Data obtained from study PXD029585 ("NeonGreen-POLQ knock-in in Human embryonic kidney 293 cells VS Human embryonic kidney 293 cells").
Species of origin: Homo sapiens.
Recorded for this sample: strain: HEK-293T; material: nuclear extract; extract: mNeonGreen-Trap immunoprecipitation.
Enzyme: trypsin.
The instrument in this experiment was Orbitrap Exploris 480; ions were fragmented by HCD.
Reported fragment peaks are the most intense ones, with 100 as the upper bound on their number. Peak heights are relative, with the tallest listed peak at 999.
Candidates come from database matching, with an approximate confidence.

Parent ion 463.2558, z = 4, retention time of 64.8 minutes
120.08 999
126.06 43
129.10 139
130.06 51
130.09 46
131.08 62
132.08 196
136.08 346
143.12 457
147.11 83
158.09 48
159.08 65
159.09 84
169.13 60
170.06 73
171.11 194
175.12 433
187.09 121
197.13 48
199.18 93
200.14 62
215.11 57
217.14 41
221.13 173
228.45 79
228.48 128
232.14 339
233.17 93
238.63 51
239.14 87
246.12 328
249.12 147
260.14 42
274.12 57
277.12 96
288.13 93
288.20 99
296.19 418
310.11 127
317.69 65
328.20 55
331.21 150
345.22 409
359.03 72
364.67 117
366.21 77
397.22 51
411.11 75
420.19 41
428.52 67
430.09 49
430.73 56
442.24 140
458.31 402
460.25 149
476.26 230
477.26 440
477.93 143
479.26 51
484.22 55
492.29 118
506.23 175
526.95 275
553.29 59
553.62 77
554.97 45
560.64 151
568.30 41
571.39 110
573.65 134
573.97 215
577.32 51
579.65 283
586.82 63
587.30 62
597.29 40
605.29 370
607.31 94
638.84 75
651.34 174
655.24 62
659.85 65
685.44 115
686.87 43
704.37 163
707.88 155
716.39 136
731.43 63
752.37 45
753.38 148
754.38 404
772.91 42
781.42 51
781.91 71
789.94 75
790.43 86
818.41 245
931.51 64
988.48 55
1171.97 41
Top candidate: LGTFLENRVNDFLRR
Certainty: secure, 99%
Mods: none | Precursor mass error: -1.0 ppm | Intensity explained: 31% | Backbone bonds with an ion: 9 of 14 | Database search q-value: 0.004 | Protein match: Histone acetyltransferase p300 (EP300, Q09472) | Organism: Homo sapiens
Interpreted peaks: Imm-F (120.08); a2 (143.12); y1 (175.12); y4++ (296.19); y14+++ (579.65); y12+++ (526.95); b2 (171.11); y10-NH3++ (651.34); y11-NH3++ (707.88); y13+++ (560.64); y11+++ (477.93); y11++ (716.39); y12++ (789.94); y10++ (659.85); b8 (931.51); y9-NH3++ (586.82); y9+++ (397.22); y12-NH3++ (781.42); y1-NH3 (158.09)
Probable co-eluting peptide: DGHPVVVNILIGR/3 at m/z 463.60, with y2 (232.14); b3 (310.11); y3 (345.22); y4 (458.31); b5 (506.23); y5 (571.39); y6 (685.44); b7 (704.37); b8 (818.41)